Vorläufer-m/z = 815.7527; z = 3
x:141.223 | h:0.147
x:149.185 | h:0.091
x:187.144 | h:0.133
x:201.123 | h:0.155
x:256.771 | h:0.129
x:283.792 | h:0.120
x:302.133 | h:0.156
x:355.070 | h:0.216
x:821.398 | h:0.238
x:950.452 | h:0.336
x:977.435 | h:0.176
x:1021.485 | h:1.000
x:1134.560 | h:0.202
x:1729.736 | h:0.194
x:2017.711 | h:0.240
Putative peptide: AETIQADTPALSLIAETVEDMVK
P(correct): 60%
Measured neutral mass: 2444.236 Da
Ions assigned:
  821.40 y7
  950.45 y8
  1021.49 y9
  1134.56 y10
  302.13 b3
  201.12 internal-LS

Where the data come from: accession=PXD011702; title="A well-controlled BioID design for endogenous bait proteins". Species sampled: Homo sapiens. Recorded for this sample: strain: HCT116; material: cells; treatment: doxorubicin and biotin; dose: doxorubicin 1 µM; biotin 50 µM; time: 24 h; medium: McCoy's 5A with dialyzed FBS; extract: streptavidin enrichment of biotinylated proteins. Enzymatic digestion was performed using trypsin. The peptides were measured on Q Exactive. Multiply charged fragments may be listed at their singly charged m/z, since the data were charge-deconvoluted.